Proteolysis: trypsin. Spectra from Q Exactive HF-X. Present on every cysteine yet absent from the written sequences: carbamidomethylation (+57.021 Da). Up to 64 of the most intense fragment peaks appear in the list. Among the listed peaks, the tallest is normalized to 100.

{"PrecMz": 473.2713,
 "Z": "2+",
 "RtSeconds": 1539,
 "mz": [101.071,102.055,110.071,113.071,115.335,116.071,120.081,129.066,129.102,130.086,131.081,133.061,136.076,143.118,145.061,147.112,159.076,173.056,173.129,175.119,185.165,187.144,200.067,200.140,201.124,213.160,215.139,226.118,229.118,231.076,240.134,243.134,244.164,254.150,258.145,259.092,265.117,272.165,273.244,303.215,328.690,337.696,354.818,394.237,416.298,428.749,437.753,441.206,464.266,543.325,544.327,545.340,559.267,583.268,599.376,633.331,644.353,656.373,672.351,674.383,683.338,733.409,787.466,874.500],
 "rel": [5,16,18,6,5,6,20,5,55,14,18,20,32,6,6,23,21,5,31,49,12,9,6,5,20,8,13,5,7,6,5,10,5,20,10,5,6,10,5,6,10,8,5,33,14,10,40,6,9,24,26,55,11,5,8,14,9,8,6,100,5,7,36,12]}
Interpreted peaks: 102.055 (immonium E); 131.081 (a2); 159.076 (b2); 173.129 (internal-SL-CO); 175.119 (y1); 201.124 (internal-SL); 215.139 (internal-LE-CO); 243.134 (internal-LE); 244.164 (a3); 254.150 (b3-H2O); 259.092 (internal-EE); 303.215 (y2); 328.690 (y5-H2O++); 337.696 (y5++); 394.237 (y6++); 416.298 (y3); 428.749 (y7-H2O++); 437.753 (y7++); 464.266 (precursor-H2O++); 545.340 (y4); 656.373 (y5-H2O); 674.383 (y5); 787.466 (y6); 874.500 (y7)
Candidate: ASLEELKR, 0.99
Formula: C40H72N12O14; Calculated mass: 944.5291 Da; Error: -1.1 ppm; Explained intensity: 55%; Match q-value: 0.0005; Order not fixed by the main ion series: none